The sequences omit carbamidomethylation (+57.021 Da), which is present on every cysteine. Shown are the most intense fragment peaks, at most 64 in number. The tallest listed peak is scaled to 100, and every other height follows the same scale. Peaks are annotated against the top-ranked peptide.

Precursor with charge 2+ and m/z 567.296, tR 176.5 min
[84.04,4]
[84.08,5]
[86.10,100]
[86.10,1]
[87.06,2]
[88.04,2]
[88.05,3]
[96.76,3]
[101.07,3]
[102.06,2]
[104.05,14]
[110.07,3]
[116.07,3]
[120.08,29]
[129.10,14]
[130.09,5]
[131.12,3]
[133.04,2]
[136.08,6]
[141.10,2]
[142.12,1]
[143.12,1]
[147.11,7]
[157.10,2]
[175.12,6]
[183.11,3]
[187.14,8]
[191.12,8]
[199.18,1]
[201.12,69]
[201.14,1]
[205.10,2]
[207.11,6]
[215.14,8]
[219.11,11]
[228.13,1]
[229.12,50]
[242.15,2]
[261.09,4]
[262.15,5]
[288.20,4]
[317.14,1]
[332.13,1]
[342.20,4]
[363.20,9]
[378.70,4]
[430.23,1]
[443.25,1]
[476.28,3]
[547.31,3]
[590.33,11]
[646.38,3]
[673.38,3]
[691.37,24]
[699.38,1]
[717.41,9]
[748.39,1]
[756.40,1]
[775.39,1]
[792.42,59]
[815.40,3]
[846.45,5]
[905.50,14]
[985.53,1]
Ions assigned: a2 (129.10); imm. M (104.05); y7 (717.41); y1 (147.11); imm. K-17 (84.08); y8 (846.45); y1-17 (130.09); imm. E-18 (84.04); y6 (646.38); b8 (815.40); y5 (547.31); b2 (157.10); imm. E (102.06); y4-18 (430.23)
Best candidate: GVMEAVVEATK (very likely, 90%)
PTMs: none | Elemental formula: C48H84N12O17S | Theoretical neutral mass: 1132.5798 Da | Intensity explained: 13% | Cleavages seen: 7 of 10 | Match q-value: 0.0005 | Neutral mass: 1132.577 Da | Order not fixed by the main ion series: G1-V2, V7-E8, A9-T10
Another precursor seems to contribute: DLITTNLTSR [z=2] - y1 (175.12); b2 (229.12); y2 (262.15); b3 (342.20); y3 (363.20); b4 (443.25); y4 (476.28); y5 (590.33); y6 (691.37); y7 (792.42); y8 (905.50)

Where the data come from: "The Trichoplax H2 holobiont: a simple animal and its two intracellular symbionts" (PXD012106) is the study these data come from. Species sampled: Trichoplax sp. H2. The sample: material: whole animals. Proteins were cut into peptides with trypsin. Instrument used: Q Exactive. Fragmentation used: HCD.